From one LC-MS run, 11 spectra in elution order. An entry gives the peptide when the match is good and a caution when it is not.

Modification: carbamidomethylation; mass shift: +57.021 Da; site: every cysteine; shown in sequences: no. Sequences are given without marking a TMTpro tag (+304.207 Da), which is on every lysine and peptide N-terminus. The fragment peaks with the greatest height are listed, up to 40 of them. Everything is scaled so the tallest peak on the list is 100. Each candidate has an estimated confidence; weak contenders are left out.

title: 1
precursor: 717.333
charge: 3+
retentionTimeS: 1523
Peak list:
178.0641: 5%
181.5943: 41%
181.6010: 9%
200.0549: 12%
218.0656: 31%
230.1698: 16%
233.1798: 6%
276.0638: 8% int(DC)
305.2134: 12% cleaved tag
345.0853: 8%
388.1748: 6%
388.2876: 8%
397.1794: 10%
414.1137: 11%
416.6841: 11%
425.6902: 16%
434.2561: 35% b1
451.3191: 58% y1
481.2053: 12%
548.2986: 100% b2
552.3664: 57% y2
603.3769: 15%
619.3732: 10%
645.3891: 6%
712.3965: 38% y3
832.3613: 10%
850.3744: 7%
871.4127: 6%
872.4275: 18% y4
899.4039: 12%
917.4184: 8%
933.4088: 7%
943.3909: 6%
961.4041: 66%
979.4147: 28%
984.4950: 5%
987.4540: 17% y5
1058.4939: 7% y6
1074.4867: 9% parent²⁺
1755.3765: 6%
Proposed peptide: ENY(ph)GELADCCTK picked at isotope +2
Posterior probability: 90%
Bonds covered: 8 of 11 | From protein: Albumin (Alb, P07724)

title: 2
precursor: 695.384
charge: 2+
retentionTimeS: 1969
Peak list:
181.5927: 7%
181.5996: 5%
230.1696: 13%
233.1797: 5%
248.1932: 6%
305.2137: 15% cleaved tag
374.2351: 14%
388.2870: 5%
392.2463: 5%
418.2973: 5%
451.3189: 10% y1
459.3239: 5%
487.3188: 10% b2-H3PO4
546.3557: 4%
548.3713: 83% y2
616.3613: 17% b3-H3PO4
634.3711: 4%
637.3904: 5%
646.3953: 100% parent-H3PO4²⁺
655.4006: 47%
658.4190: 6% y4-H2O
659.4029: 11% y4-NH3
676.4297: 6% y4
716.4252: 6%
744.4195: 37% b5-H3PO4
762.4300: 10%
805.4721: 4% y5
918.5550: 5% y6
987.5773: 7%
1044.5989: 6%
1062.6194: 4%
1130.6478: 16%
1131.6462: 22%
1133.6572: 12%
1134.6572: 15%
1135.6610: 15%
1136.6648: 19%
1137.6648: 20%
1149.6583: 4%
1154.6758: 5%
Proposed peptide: S(ph)LEGAPK
Posterior probability: 99%
Bonds covered: 5 of 6 | From protein: Nascent polypeptide-associated complex subunit alpha, muscle-specific form (Naca, P70670) | Specificity: one end was not made by the enzyme

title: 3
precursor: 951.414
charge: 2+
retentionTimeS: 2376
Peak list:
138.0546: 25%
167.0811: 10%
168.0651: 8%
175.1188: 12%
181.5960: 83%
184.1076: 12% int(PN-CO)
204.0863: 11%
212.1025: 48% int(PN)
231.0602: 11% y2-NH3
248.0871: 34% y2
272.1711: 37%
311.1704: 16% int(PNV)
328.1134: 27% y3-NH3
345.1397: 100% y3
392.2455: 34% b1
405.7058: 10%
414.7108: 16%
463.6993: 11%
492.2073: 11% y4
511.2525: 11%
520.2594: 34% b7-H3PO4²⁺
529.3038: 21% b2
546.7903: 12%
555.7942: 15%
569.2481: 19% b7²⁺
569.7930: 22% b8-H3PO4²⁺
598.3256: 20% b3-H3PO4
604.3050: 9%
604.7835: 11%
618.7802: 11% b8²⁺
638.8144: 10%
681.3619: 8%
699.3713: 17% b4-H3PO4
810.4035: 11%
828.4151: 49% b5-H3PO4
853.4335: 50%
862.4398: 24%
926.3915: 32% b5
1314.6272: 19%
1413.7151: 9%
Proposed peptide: SHS(ph)TEPNVSSFPND
Posterior probability: 90%
Other possibilities: SHST(ph)EPNVSSFPND (confidence 10%)
The doubt is over which residue is modified.
Bonds covered: 8 of 13 | From protein: LIM and calponin homology domains-containing protein 1 (Limch1, Q3UH68) | Specificity: one end was not made by the enzyme

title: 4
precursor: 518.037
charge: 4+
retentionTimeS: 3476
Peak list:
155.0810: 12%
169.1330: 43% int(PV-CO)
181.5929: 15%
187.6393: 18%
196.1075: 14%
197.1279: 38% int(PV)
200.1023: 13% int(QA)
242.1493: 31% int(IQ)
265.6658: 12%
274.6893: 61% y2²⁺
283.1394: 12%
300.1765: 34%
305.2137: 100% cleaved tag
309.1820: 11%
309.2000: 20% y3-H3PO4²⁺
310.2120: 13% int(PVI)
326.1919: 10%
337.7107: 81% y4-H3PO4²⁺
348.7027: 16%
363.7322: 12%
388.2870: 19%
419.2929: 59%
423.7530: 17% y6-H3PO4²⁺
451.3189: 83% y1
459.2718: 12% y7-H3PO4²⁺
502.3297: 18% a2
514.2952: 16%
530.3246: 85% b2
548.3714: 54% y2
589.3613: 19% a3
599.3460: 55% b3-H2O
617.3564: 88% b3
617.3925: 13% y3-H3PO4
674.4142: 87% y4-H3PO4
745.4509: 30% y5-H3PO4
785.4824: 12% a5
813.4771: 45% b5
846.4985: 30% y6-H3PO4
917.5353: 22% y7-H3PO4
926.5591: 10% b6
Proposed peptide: PQSPVIQATAGS(ph)PK
Posterior probability: 99%
Bonds covered: 6 of 13 | From protein: Brefeldin A-inhibited guanine nucleotide-exchange protein 2 (Arfgef2, A2A5R2)

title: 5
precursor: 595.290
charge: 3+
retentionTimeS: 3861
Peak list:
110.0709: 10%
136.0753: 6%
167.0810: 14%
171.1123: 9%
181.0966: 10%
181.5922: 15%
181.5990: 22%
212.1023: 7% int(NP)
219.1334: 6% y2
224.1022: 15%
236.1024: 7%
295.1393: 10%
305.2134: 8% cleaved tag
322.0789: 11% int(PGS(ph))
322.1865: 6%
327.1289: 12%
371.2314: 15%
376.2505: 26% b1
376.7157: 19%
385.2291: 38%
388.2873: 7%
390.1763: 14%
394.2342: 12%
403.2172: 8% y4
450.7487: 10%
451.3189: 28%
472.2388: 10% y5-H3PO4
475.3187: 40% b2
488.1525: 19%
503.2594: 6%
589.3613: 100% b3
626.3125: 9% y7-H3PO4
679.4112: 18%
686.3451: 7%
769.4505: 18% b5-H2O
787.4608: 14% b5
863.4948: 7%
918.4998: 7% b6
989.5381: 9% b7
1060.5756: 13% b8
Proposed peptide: AVNPTMAAPGS(ph)PSLS
Posterior probability: 98%
Bonds covered: 9 of 14 | From protein: Tensin-1 (Tns1, E9Q0S6) | Specificity: one end was not made by the enzyme

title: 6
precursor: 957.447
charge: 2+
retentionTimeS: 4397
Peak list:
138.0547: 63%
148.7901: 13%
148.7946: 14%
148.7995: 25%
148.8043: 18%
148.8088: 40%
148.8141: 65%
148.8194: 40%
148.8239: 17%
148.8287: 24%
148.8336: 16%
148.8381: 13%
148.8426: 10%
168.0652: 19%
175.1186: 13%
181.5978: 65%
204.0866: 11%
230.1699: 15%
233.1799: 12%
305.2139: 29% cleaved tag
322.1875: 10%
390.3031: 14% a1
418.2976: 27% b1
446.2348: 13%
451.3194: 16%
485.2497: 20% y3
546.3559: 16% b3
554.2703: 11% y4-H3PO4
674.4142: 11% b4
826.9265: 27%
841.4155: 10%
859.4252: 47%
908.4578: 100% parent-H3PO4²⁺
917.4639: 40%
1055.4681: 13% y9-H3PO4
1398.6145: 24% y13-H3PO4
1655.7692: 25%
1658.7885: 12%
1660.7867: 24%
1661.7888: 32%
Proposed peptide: IGAQSGLGCNS(ph)FRY
Posterior probability: 65%
Other possibilities: IGAQS(ph)GLGCNSFRY (confidence 20%)
The doubt is over which residue is modified.
From protein: Natriuretic peptides A (Nppa, P05125)

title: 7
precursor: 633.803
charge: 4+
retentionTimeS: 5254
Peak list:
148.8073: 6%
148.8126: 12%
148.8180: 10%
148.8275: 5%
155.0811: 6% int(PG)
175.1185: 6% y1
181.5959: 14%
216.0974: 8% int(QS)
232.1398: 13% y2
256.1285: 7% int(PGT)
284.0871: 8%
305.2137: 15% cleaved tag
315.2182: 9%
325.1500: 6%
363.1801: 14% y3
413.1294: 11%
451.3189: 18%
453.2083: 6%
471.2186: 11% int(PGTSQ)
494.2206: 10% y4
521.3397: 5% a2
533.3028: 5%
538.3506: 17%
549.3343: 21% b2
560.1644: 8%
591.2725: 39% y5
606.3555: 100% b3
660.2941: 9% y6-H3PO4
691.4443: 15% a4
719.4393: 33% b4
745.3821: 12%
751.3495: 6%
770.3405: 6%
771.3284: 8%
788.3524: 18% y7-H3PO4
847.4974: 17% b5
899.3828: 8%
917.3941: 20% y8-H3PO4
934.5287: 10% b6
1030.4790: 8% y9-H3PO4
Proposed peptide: PFGIQSPGTSQIEQS(ph)PMMGR
Posterior probability: 99%
Bonds covered: 10 of 19 | From protein: Synaptopodin (Synpo, Q8CC35)

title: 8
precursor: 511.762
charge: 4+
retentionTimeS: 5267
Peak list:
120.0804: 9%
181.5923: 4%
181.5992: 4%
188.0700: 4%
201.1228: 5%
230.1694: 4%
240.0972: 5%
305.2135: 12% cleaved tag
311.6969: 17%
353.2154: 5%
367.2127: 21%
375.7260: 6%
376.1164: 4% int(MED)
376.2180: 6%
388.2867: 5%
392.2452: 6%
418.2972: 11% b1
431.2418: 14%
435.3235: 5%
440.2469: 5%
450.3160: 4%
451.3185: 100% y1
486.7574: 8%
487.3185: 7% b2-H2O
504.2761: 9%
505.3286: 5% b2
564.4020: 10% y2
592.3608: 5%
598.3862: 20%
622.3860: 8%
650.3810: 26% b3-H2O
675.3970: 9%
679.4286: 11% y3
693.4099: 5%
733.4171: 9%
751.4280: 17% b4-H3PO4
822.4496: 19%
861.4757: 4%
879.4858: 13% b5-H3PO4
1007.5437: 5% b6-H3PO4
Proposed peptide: LSYT(ph)QQMEDLK
Posterior probability: 65%
Other possibilities: LS(ph)YTQQMEDLK (confidence 30%)
The doubt is over which residue is modified.
From protein: Myosin-6 (Myh6, Q02566)

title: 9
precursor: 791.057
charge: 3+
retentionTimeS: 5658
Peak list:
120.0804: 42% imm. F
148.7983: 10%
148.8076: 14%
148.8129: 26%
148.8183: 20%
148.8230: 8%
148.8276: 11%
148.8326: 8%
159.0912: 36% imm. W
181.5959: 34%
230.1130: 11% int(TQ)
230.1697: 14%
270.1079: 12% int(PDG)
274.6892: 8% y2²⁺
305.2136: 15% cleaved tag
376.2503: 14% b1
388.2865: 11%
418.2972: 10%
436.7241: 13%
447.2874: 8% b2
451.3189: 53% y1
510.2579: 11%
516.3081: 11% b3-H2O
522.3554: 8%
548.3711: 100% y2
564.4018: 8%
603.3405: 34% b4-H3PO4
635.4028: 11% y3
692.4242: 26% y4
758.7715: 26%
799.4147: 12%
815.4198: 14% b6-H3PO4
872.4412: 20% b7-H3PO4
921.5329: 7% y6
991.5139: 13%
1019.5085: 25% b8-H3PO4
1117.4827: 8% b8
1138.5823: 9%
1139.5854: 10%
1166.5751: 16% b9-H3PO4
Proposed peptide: AASS(ph)PDGFFWTQGSPK
Posterior probability: 55%
Other possibilities: AAS(ph)SPDGFFWTQGSPK (confidence 45%)
The doubt is over which residue is modified.
From protein: Inactive tyrosine-protein kinase PRAG1 (Prag1, Q571I4)

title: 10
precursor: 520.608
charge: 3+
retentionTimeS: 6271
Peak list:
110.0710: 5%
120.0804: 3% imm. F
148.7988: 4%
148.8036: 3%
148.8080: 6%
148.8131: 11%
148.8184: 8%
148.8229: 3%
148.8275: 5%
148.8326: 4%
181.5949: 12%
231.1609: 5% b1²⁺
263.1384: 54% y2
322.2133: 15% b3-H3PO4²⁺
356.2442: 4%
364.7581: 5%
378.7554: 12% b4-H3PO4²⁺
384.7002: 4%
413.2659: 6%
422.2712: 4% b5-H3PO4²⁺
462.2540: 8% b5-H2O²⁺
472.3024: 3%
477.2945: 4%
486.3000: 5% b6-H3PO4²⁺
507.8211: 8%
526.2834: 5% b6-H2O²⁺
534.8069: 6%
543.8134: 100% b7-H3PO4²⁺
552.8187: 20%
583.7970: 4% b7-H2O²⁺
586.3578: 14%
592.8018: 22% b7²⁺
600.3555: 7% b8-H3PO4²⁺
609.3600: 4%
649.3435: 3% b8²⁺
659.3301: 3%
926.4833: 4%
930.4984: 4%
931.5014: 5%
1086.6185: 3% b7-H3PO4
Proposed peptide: RLS(ph)LSQDLPF
Posterior probability: 98%
Bonds covered: 3 of 9 | From protein: Isoform 3 of Titin (Ttn, A2ASS6-3) | Specificity: one end was not made by the enzyme

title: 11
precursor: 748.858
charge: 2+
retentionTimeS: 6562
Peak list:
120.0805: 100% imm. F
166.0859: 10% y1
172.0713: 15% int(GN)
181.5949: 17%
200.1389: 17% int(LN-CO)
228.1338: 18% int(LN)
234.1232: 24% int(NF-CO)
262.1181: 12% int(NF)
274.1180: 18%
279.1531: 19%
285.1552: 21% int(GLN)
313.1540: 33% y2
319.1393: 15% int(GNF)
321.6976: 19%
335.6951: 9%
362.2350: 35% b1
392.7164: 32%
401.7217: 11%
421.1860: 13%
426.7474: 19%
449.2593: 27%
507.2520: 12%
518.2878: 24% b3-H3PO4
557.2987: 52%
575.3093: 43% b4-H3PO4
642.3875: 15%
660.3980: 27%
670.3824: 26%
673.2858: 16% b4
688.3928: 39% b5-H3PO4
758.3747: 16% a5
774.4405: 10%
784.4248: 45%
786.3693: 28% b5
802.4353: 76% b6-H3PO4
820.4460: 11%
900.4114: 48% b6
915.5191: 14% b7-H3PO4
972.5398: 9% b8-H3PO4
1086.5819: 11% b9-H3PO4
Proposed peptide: GSS(ph)GLNLGNFF
Posterior probability: 90%
Other possibilities: GS(ph)SGLNLGNFF (confidence 5%)
The doubt is over which residue is modified.
Bonds covered: 6 of 10 | From protein: Peptidyl-glycine alpha-amidating monooxygenase (Pam, P97467) | Specificity: one end was not made by the enzyme

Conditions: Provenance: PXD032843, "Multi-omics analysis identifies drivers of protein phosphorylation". Sample source (organism): Mus musculus. Sample conditions: strain: Collaborative Cross strains (mixed in multiplex); material: heart; treatment: fasted 6 hours; extract: Fe-NTA phosphopeptide enrichment; multiplexed samples: male and female mice of 58 Collaborative Cross strains plus pooled reference. Cleavage enzyme: trypsin. Fragmented using HCD.